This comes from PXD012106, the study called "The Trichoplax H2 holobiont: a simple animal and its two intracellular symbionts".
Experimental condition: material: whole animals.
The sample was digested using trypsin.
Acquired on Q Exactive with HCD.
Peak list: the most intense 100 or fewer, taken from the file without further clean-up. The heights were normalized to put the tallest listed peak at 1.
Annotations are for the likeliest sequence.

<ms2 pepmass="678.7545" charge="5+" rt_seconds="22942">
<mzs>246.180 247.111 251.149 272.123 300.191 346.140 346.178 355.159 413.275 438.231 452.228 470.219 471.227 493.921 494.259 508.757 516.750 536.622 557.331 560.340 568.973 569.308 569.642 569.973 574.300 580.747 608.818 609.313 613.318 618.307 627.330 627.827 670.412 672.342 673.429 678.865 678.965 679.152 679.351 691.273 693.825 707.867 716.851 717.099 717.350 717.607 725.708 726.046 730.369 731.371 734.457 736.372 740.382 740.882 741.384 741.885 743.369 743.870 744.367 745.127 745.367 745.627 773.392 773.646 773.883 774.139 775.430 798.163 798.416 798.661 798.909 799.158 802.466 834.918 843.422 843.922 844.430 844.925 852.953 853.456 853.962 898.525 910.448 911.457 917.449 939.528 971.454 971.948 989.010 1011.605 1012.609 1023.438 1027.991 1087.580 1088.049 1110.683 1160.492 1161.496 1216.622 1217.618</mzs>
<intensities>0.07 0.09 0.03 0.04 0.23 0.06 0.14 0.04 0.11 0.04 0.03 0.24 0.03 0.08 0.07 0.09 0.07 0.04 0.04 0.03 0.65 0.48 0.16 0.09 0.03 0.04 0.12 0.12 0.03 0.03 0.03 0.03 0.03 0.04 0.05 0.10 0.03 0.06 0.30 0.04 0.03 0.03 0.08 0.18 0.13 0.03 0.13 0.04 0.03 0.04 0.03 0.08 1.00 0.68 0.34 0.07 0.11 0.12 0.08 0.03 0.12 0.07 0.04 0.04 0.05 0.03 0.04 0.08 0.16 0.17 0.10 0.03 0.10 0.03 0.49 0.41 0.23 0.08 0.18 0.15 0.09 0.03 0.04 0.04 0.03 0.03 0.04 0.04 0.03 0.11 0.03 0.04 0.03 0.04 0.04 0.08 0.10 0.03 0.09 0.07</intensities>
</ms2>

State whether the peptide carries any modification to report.
Yes, it bears carbamidomethylation on C8.

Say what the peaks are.
m/z 246.180: y2
m/z 251.149: internal LH
m/z 272.123: internal GVD
m/z 300.191: b3
m/z 355.159: internal PEQ
m/z 413.275: b4
m/z 438.231: internal DPKP
m/z 493.921: y12+++
m/z 494.259: y12+++ iso1
m/z 536.622: y13+++
m/z 560.340: y5
m/z 568.973: y14+++
m/z 569.308: y14+++ iso1
m/z 569.642: y14+++ iso2
m/z 569.973: y14+++ iso3
m/z 608.818: b11++
m/z 627.330: y10++
m/z 627.827: y10++ iso1
m/z 673.429: y6
m/z 707.867: b13++
m/z 731.371: y12-H2O++
m/z 734.457: b7
m/z 736.372: b14++
m/z 740.382: y12++
m/z 740.882: y12++ iso1
m/z 741.384: y12++ iso2
m/z 741.885: y12++ iso3
m/z 802.466: y7
m/z 834.918: b16-NH3++
m/z 843.422: b16++
m/z 843.922: b16++ iso1
m/z 844.430: b16++ iso2
m/z 844.925: b16++ iso3
m/z 852.953: y14++
m/z 853.456: y14++ iso1
m/z 853.962: y14++ iso2
m/z 939.528: y8
m/z 1087.580: y19++
m/z 1216.622: b11
m/z 1217.618: b11 iso1

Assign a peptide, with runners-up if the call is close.
SIVLLHAC(cam)AHNPTGVDPKPEQWHEISQVVK [99%]